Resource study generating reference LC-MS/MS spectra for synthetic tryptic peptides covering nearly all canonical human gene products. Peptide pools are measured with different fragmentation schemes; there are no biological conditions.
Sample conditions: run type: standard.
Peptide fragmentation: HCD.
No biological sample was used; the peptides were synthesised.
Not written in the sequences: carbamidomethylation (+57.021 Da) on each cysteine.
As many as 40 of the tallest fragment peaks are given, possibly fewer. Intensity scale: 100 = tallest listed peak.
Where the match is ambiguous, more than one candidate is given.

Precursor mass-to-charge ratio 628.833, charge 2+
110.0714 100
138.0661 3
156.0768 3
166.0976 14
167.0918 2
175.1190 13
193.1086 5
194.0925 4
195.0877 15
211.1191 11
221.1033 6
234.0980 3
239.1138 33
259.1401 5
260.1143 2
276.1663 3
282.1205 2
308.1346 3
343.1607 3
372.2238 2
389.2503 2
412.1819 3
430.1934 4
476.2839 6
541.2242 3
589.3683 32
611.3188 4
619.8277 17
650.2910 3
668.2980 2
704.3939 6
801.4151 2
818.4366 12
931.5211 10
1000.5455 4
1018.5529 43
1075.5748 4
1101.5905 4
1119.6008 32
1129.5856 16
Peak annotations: 175.1190 = y1 +R; 276.1663 = y2 +T; 389.2503 = y3 +L; 476.2839 = y4 +S; 589.3683 = y5 +L; 704.3939 = y6 +D; 818.4366 = y7 +N; 931.5211 = y8 +L; 1018.5529 = y9 +S; 1119.6008 = y10 +T; 239.1138 = b2 +HT; 668.2980 = b6; 259.1401 = y2-NH3; 372.2238 = y3-NH3; 801.4151 = y7-NH3; 1000.5455 = y9-H2O; 1101.5905 = y10-H2O; 221.1033 = b2-H2O; 308.1346 = b3-H2O; 650.2910 = b6-H2O; 211.1191 = a2; 619.8277 = prec-H2O^2; 343.1607 = int. LND; 430.1934 = int. SLND; 110.0714 = imm(H)
Peptide call: HTSLNDLSLTR
Certainty: secure
Elemental formula: C52H89N17O19; Cleavages seen: 10 of 10; Precursor neutral mass: 1255.651 Da